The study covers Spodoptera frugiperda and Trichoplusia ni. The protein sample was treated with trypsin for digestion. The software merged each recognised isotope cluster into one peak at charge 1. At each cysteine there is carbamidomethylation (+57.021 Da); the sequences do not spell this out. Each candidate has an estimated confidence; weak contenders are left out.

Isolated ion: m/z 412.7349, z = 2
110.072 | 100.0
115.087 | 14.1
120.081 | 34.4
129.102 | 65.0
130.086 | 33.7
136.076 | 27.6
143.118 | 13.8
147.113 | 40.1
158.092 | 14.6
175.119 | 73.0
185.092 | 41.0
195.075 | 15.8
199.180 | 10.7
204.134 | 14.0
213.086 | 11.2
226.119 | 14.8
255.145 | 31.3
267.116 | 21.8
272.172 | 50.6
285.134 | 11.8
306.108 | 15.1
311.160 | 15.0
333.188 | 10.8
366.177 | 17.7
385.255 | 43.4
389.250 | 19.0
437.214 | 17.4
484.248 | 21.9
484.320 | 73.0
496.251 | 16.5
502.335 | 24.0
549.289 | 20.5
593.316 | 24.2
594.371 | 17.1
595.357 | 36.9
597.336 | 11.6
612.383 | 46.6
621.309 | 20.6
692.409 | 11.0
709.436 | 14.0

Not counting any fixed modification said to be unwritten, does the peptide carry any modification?
None.

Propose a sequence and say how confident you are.
1) DPQVLPR (prob. 99%)

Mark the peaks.
175.119: y1 | 272.172: y2 | 385.255: y3 | 484.320: y4 | 612.383: y5 | 709.436: y6 | 213.086: b2 | 158.092: y1-NH3 | 255.145: y2-NH3 | 595.357: y5-NH3 | 692.409: y6-NH3 | 195.075: b2-H2O | 185.092: a2 | 226.119: int. PQ

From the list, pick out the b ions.
b2.